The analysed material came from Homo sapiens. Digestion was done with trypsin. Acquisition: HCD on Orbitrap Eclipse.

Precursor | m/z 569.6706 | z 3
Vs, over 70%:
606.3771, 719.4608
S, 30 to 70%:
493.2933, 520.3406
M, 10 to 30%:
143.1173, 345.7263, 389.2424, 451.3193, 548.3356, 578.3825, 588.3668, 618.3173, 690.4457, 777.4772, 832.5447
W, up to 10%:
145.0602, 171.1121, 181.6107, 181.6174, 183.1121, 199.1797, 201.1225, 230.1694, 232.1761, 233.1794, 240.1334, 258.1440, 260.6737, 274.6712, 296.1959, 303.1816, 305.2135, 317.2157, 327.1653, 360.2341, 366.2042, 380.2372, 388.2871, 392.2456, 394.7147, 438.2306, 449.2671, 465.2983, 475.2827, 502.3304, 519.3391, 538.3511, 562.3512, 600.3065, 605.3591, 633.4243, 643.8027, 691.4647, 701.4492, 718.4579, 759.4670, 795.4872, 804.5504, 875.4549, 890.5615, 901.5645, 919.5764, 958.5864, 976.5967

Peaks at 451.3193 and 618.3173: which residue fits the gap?
The separation is 166.9980, consistent with serine (S) with phosphorylation at residue mass 166.9984.

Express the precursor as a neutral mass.
It is 1705.990 Da, since (m/z − 1.00728) × 3 gives that value.

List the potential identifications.
[TMTpro]-STIIISGIS[Phospho]K[TMTpro], near certain

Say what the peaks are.
y1 at 451.32, y2 at 618.32, y3^2 at 366.20, y4^2 at 394.71, y5 at 875.45, y5^2 at 438.23, b1 at 392.25, b2 at 493.29, b3 at 606.38, b4 at 719.46, b5 at 832.54, b6 at 919.58, b7 at 976.60, y2-98 at 520.34, y2-18 at 600.31, y2-98^2 at 260.67, y3-98 at 633.42, y3-98^2 at 317.22, y4-98 at 690.45, y4-98^2 at 345.73, y5-98 at 777.48, y5-98^2 at 389.24, y6-98 at 890.56, y7-98^2 at 502.33, b2-18 at 475.28, b3-18 at 588.37, b4-18 at 701.45, b6-18 at 901.56, b7-18 at 958.59, a2 at 465.30, a3 at 578.38, a4 at 691.46, a5 at 804.55, int GI-28 at 143.12, int SG at 145.06, int GI at 171.11, int IS-18 at 183.11, int IS at 201.12, int ISG-18 at 240.13, int ISG at 258.14, cleaved tag at 305.21

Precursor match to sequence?
Computed m/z 569.6698, giving +1.4 ppm error.

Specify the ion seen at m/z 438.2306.
m/z 438.2306 is labelled y5^2, which refers to the last 5 residues (SGISK), charge 2+.

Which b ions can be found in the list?
b1, b2, b3, b4, b5, b6 and b7.